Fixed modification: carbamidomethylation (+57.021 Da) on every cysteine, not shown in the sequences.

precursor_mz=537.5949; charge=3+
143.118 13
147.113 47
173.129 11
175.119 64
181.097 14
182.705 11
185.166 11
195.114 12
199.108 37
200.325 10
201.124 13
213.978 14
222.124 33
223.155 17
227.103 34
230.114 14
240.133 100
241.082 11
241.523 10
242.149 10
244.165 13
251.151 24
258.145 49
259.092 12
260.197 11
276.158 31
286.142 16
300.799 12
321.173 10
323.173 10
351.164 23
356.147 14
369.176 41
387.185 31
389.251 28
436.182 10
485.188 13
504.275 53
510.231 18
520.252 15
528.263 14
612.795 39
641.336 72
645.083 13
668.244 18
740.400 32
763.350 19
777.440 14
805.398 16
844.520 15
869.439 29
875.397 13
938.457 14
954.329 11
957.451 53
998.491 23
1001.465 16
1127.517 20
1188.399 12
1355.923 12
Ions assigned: 175.12 y1, 199.11 internal EP-CO, 227.10 internal EP, 240.13 b2-H2O, 241.08 internal EE-H2O, 258.15 b2, 259.09 internal EE, 321.17 y5++, 356.15 internal EPE, 369.18 b3-H2O, 387.19 b3, 389.25 y3, 436.18 b7++, 485.19 internal EPEE, 504.28 y4, 612.80 y10++, 641.34 y5, 740.40 y6, 869.44 y7, 998.49 y8, 1127.52 y9
Sequence: EKEPEEEVHDLTR (99%)
Chemical formula: C67H107N19O27 | Theoretical neutral mass: 1609.7584 Da | Precursor mass error: +2.8 ppm | Matched intensity: 53% | Bond coverage: 10 of 12 | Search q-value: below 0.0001 | From protein: FERM domain containing kindlin 3 (Fermt3, B2GVB9) | Protein's organism: Rattus norvegicus | Observed mass: 1609.763 Da | Order not shown by the fragments: E1-K2, L11-T12

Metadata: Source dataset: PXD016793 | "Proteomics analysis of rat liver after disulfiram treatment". Sample from Rattus norvegicus. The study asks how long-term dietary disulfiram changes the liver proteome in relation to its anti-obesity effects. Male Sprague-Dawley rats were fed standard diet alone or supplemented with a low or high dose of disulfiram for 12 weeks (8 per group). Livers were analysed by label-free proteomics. Sample details: strain: Sprague-Dawley; material: liver; treatment: disulfiram; dose: 100 mg/kg body weight; medium: standard diet; time: 12 weeks. Proteolytic enzyme: trypsin. The measurements used Q Exactive as the mass spectrometer and HCD for fragmentation.